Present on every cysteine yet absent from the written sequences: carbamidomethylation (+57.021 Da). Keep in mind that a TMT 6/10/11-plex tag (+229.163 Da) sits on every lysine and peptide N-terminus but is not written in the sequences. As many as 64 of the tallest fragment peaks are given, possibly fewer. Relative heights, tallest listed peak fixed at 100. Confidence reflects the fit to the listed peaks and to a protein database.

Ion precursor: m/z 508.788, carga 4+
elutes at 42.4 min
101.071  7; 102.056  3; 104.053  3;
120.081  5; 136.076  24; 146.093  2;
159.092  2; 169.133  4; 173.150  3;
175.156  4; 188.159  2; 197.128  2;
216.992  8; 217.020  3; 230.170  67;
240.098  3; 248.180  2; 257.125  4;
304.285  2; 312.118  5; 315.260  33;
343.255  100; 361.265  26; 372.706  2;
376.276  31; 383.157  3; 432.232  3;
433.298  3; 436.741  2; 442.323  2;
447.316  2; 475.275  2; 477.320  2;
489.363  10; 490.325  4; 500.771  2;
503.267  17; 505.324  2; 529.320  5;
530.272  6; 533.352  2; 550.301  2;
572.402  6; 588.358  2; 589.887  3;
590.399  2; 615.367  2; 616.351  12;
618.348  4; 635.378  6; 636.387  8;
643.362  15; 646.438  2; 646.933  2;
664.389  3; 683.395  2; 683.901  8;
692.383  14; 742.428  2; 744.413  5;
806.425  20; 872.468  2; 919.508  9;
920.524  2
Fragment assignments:
y(1) +K: 376.276
y(3) +QM: 635.378
b(2) +DS: 432.232
b(3) +A: 503.267
b(4) +I: 616.351
b(5) +Q: 744.413
b(6) +Q: 872.468
y(3)-NH3: 618.348
a(3): 475.275
a(4): 588.358
immonium Q: 101.071
immonium M: 104.053
tag ion: 230.170
Leading candidate: DSAIQQQVANLQMK, probability 99%
Formula: C81[13C]8H152N22[15N]2O27S | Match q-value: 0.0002 | Precursor neutral mass: 2031.123 Da | Order not fixed by the main ion series: D1-S2, Q7-L11, Q12-M13

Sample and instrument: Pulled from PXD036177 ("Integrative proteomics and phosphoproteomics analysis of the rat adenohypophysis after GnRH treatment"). The sample is from Rattus norvegicus. The sample: material: adenohypophysis; multiplexed conditions: negative control and GnRH (gonadorelin) treated. Enzymatic digestion was performed using trypsin. Spectra from Q Exactive HF, fragmentation method HCD.